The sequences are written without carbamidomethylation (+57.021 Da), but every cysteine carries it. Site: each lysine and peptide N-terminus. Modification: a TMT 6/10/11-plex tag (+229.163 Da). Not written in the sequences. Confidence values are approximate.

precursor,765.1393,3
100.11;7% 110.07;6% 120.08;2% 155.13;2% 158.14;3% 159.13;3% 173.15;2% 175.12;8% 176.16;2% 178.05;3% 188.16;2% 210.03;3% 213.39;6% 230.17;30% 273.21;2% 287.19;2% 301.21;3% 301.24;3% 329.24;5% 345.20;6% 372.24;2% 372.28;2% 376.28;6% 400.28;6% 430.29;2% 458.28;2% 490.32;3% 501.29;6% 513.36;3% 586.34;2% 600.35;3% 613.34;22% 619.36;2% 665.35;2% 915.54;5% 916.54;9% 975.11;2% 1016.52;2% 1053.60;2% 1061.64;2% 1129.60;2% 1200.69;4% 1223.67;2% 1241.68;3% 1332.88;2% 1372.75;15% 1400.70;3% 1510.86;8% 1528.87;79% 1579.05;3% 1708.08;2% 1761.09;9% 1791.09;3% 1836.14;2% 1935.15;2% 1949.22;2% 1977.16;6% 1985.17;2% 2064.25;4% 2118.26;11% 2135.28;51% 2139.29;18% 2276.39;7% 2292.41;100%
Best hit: DLQNFLKKENK (probable)
Chemical formula: C93[13C]16H181N21[15N]4O27 | Monoisotopic mass: 2292.3977 Da | Mass error: -0.7 ppm | Intensity explained: 12% | Cleavages seen: 6 of 10 | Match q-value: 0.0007 | From protein: Protein S100-A9 (S100A9, P06702) | Location: 44-54 | Taxon: Homo sapiens | Precursor neutral mass: 2292.396 Da | Order not shown by the fragments: N4-K8
Annotation:
| m/z | ion |
|---|---|
| 376.28 | y1+ |
| 490.32 | y2+ |
| 619.36 | y3+ |
| 1708.08 | y8+ |
| 1836.14 | y9+ |
| 1949.22 | y10+ |
| 975.11 | y10++ |
| 345.20 | b1+ |
| 458.28 | b2+ |
| 586.34 | b3+ |
| 430.29 | a2+ |
| 120.08 | imm. F |
| 230.17 | tag ion |

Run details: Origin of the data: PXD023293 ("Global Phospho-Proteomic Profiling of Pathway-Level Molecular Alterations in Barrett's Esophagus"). The sample was obtained from Homo sapiens. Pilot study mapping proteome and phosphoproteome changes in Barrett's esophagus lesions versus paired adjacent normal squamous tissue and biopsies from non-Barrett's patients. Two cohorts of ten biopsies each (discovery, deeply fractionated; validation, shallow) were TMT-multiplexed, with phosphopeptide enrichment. Experimental condition: material: esophageal biopsy; multiplexed: Barrett's esophagus, paired adjacent normal and non-Barrett's control biopsies. Digested with trypsin. Run on Q Exactive HF-X. Fragments with a clear isotope pattern were recalculated as singly charged ions.